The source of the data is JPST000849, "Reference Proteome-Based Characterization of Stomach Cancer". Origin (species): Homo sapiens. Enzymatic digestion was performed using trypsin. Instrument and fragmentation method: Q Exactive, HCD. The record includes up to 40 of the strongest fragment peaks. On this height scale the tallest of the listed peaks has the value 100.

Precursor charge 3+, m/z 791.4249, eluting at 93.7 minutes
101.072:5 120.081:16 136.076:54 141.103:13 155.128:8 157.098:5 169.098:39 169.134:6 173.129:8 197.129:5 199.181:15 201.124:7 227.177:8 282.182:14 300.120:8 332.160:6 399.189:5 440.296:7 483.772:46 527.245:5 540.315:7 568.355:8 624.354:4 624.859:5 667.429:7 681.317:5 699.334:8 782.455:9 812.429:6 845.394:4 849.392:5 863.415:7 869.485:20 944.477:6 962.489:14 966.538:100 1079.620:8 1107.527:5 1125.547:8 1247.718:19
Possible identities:
- LLSSAFDEVYPALPSDVQTAIK(+8), probability 99%
Chemical formula: C102[13C]6H170N22[15N]2O35; Matched intensity: 93%; Bonds covered: 12 of 21; Source protein: Importin-5 (IPO5, O00410); Location: 69-90; Order not fixed by the main ion series: S3-E8, P11-A12, T19-I21
Assigned peaks:
- y1, 155.13
- y4, 440.30
- y5, 568.36
- y6, 667.43
- y7, 782.46
- y8, 869.49
- y9, 966.54
- y9^2, 483.77
- y10, 1079.62
- y10^2, 540.32
- y12, 1247.72
- y12^2, 624.35
- b2, 227.18
- b8, 863.42
- b9, 962.49
- b10, 1125.55
- b8-H2O, 845.39
- b9-H2O, 944.48
- b10-H2O, 1107.53
- a2, 199.18
- int(PA-CO), 141.10
- int(PA), 169.10
- int(LS-CO), 173.13
- int(LS), 201.12
- int(PAL), 282.18
- int(PSD), 300.12
- int(YPA), 332.16
- int(PSDV), 399.19
- int(PSDVQ), 527.25
- imm. Q, 101.07
- imm. F, 120.08
- imm. Y, 136.08
- y12^2+i, 624.86